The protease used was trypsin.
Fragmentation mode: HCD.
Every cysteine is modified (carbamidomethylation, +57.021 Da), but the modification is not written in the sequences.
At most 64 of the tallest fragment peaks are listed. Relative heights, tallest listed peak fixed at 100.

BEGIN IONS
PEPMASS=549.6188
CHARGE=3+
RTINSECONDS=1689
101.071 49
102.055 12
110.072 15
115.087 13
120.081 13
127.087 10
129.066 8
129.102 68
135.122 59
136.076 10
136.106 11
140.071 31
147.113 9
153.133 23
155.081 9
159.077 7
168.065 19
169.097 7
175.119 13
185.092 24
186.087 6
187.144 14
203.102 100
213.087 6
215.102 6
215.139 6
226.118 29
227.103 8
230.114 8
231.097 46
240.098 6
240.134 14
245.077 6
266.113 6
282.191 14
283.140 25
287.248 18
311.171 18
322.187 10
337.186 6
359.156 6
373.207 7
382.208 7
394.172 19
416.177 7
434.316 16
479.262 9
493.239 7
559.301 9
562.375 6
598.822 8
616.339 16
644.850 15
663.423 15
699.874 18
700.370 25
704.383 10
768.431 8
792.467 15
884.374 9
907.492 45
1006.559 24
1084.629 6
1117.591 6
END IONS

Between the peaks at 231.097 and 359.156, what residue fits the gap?
The gap equals 128.059 and corresponds to glutamine (Q), which has a residue mass of 128.059.

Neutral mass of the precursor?
1645.835 Da. Working: subtract the proton mass 1.00728 from the m/z, then multiply by 3.

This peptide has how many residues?
The peptide is 14 residues long.

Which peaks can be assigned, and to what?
{"101.07": "Imm-Q", "102.06": "Imm-E", "120.08": "Imm-F", "127.09": "internal GP-CO", "135.12": "y1-H2O", "136.11": "y1-NH3", "153.13": "y1", "155.08": "internal GP", "186.09": "internal QG", "203.10": "a2", "213.09": "b2-H2O", "215.10": "internal VD", "226.12": "internal PQ", "230.11": "internal TQ", "231.10": "b2", "245.08": "internal DE", "282.19": "internal FK[Label:13C(6)]", "283.14": "internal QGP", "287.25": "y2", "359.16": "b3", "382.21": "internal GPQV", "416.18": "b4", "434.32": "y3", "559.30": "y9-NH3++", "562.38": "y4", "616.34": "y10++", "644.85": "y11++", "663.42": "y5", "699.87": "y12-H2O++", "700.37": "y12-NH3++", "792.47": "y6", "907.49": "y7", "1006.56": "y8", "1117.59": "y9-NH3"}

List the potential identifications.
TEQGPQVDETQFK[Label:13C(6)]K[Label:13C(6)]
Confidence: confident, 99%

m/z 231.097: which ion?
The peak at m/z 231.097 is assigned to b2, which represents the first 2 residues (TE), charge 1+.

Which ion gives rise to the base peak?
The ion a2 accounts for m/z 203.102: the first 2 residues (TE), charge 1+, minus CO.